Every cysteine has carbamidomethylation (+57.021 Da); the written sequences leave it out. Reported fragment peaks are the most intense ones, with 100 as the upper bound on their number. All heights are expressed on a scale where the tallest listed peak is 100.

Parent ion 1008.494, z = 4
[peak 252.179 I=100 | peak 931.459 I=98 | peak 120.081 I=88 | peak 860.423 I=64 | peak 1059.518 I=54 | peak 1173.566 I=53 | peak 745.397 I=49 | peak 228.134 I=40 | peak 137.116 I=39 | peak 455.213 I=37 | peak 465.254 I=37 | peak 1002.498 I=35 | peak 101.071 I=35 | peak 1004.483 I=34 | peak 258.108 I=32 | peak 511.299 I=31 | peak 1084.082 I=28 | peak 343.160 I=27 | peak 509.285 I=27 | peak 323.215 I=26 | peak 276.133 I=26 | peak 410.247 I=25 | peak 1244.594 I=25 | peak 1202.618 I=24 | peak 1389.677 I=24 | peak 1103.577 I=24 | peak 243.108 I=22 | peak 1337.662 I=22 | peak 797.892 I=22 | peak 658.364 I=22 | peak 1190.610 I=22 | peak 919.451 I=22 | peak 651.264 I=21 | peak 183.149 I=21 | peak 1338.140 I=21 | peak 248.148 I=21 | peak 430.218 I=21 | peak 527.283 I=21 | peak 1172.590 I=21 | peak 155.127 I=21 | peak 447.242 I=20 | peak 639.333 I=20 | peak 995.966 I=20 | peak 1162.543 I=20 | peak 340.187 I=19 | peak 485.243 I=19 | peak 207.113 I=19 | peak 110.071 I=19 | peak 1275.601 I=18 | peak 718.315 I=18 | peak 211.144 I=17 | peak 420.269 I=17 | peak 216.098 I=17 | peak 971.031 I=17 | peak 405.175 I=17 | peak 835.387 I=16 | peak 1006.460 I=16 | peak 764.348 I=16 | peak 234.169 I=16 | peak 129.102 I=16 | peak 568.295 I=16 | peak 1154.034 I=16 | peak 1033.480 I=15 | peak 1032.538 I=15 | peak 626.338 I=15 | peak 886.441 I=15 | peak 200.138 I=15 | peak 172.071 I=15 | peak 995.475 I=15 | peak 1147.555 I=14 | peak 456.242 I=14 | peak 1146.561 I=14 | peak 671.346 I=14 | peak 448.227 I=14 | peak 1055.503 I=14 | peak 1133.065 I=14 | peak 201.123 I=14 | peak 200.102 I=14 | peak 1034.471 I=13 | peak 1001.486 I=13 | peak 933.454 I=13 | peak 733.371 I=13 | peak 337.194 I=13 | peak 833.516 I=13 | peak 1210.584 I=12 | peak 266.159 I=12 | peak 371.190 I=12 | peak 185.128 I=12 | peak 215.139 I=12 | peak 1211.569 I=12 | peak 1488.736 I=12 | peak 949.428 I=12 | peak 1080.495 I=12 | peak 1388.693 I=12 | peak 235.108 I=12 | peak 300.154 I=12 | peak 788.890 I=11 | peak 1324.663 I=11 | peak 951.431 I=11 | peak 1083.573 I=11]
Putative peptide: EK[Label:13C(6)15N(2)]AQPLEDLASFQELSQTPGHTEELANGAADSFTSAPK[Label:13C(6)15N(2)]
Certainty: high, 99%
Modified residues: a heavy SILAC label on K2 and a heavy SILAC label on K38
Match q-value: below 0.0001
Source protein: Proliferation marker protein Ki-67 (MKI67, P46013)
Location: 2910-2947
Taxon: Homo sapiens
Measured neutral mass: 4029.947 Da
Identified fragments:
m/z 101.071: immonium Q
m/z 110.071: immonium H
m/z 120.081: immonium F
m/z 137.116: y1-H2O
m/z 155.127: y1
m/z 172.071: NG internal
m/z 183.149: PL-CO internal
m/z 185.128: LA internal
m/z 200.102: AQ internal
m/z 201.123: LS internal
m/z 207.113: SF-CO internal
m/z 211.144: PL internal
m/z 216.098: SQ internal
m/z 234.169: y2-H2O
m/z 235.108: SF internal
m/z 243.108: ANG internal
m/z 248.148: b2-H2O
m/z 252.179: y2
m/z 258.108: QE internal
m/z 266.159: b2
m/z 276.133: FQ internal
m/z 300.154: DLA internal
m/z 323.215: y3
m/z 337.194: b3
m/z 340.187: PLE internal
m/z 371.190: QEL internal
m/z 405.175: FQE internal
m/z 410.247: y4
m/z 447.242: b4-H2O
m/z 448.227: b4-NH3
m/z 455.213: PLED internal
m/z 465.254: b4
m/z 511.299: y5
m/z 568.295: PLEDL internal
m/z 639.333: PLEDLA internal
m/z 658.364: y6
m/z 733.371: b13 2+
m/z 745.397: y7
m/z 788.890: b14-H2O 2+
m/z 797.892: b14 2+
m/z 860.423: y8
m/z 919.451: b8
m/z 931.459: y9
m/z 995.475: y20-H2O 2+
m/z 995.966: y20-NH3 2+
m/z 1002.498: y10
m/z 1004.483: y20 2+
m/z 1032.538: b9
m/z 1059.518: y11
m/z 1103.577: b10
m/z 1154.034: y23-NH3 2+
m/z 1162.543: y23 2+
m/z 1172.590: b11-H2O
m/z 1173.566: y12
m/z 1190.610: b11
m/z 1210.584: y24-NH3 2+
m/z 1244.594: y13
m/z 1337.662: b12

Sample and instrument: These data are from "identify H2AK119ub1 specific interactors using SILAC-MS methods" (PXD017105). The sample is from Homo sapiens. Experimental condition: strain: HEK293T; material: nuclear extract pull-down; extract: mononucleosome pull-down, in-gel digest; bait: H2AK119ub1 mononucleosome and unmodified H2A mononucleosome mixed. Proteins were cut into peptides with trypsin. Which instrument and fragmentation? Q Exactive and HCD.